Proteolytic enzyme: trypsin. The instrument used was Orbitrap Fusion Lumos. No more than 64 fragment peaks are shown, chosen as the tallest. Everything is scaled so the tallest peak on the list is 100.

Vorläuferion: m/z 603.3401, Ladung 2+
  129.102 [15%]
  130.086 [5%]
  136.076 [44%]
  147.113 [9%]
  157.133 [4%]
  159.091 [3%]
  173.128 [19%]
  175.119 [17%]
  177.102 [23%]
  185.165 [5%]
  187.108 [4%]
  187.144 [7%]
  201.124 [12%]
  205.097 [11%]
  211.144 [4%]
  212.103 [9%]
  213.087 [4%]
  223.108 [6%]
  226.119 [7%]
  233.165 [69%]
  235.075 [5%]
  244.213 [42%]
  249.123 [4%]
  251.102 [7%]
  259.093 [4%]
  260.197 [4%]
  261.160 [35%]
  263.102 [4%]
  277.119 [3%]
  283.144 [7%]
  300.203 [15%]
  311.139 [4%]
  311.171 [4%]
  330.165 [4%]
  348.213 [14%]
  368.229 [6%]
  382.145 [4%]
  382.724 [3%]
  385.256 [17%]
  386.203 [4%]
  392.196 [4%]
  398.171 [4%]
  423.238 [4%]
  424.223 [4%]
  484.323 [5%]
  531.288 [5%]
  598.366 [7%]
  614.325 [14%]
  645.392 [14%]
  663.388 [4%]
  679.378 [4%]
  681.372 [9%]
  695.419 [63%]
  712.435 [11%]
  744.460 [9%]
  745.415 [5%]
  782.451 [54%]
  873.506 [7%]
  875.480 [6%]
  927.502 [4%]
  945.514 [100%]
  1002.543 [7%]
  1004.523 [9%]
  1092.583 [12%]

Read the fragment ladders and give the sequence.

The precursor's neutral mass is 1204.666 Da, given m/z 603.3401 and charge 2+.

Start at 19.018 (water plus a proton) and follow the y series from the C-terminus:
y1 175.119: +156.101 = R
y3 385.256: +210.137 = a gap, perhaps L/I + P
y4 484.323: +99.067 = V
y5 598.366: +114.043 = N
y6 695.419: +97.053 = P
y7 782.451: +87.032 = S
y8 945.514: +163.063 = Y
y9 1092.583: +147.069 = F
Interval from the last y ion to the full peptide (MH+): 113.09 = L/I

The b series goes from the N-terminus, and its starting value is a proton (1.007):
b2 261.160: +260.153 = a gap, perhaps F + L/I
b3 424.223: +163.063 = Y

That gives LFYSPNV[gap 210.137]R; these steps do not settle the rest. Read L as L or I.

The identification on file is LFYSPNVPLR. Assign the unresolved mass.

Gap 210.137 -> PL (210.137)
Its calculated mass is 1204.660 Da, and the precursor gives 1204.666.

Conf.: high, 99%
Ions assigned:
* 175.119 = y1+
* 385.256 = y3+
* 484.323 = y4+
* 598.366 = y5+
* 695.419 = y6+
* 348.213 = y6++
* 782.451 = y7+
* 945.514 = y8+
* 1092.583 = y9+
* 261.160 = b2+
* 424.223 = b3+
* 368.229 = y3-NH3+
* 382.724 = y7-H2O++
* 927.502 = y8-H2O+
* 233.165 = a2+
* 211.144 = internal PL
* 212.103 = internal PN
* 223.108 = internal YS-CO
* 251.102 = internal YS
* 283.144 = internal FY-CO
* 311.139 = internal FY
* 311.171 = internal PNV
* 398.171 = internal FYS
* 136.076 = imm(Y)